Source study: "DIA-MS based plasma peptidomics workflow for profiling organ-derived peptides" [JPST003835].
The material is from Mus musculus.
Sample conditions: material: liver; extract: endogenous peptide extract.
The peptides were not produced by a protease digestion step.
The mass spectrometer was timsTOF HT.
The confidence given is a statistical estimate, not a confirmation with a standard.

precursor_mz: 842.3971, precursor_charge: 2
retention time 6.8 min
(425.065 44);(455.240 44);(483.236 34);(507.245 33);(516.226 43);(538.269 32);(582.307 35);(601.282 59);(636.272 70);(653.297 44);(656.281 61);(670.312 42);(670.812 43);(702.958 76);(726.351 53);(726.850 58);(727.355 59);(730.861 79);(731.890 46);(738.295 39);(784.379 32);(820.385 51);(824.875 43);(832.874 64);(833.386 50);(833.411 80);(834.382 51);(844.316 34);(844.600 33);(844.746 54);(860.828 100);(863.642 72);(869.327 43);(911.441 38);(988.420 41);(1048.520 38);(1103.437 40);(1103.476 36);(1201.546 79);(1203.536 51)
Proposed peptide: TMLHVNSQHESEGSK - high, 99%
Modified residues: none | Chemical formula: C68H110N22O26S | Share of listed intensity explained: 32% | Bonds covered: 7 of 14 | Observed mass: 1682.780 Da
Fragment matches: 483.24: b(4), 507.25: y(5), 582.31: b(5), 601.28: y(11)++, 636.27: y(6), 726.35: y(13)++, 726.85: y(13)++ isotope, 727.36: y(13)++ 2nd isotope, 833.39: precursor-H2O++, 911.44: b(8), 988.42: y(9), 1048.52: b(9), 1201.55: y(11)